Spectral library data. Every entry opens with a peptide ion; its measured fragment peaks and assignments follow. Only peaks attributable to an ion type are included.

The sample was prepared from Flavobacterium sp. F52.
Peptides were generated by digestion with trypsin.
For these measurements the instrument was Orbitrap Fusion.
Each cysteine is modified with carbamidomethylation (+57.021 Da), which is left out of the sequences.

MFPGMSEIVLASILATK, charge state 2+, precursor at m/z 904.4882
mz:251.122 ab:45 <a2>; mz:279.119 ab:53 <b2>; mz:319.197 ab:18 <y3>; mz:432.282 ab:25 <y4>; mz:502.195 ab:53 <int(PGMSE)>; mz:545.364 ab:23 <y5>
mz:564.234 ab:46 <b5>; mz:615.279 ab:58 <int(PGMSEI)>; mz:632.399 ab:29 <y6>; mz:703.437 ab:69 <y7>; mz:756.427 ab:38 <y15-H2O 2+>; mz:756.930 ab:41 <y15-NH3 2+>
mz:765.431 ab:999 <y15 2+>; mz:816.519 ab:102 <y8>; mz:838.975 ab:44 <y16 2+>; mz:895.986 ab:18 <p-NH3 2+>; mz:915.586 ab:55 <y9>; mz:1028.670 ab:25 <y10>
Match probability: 99%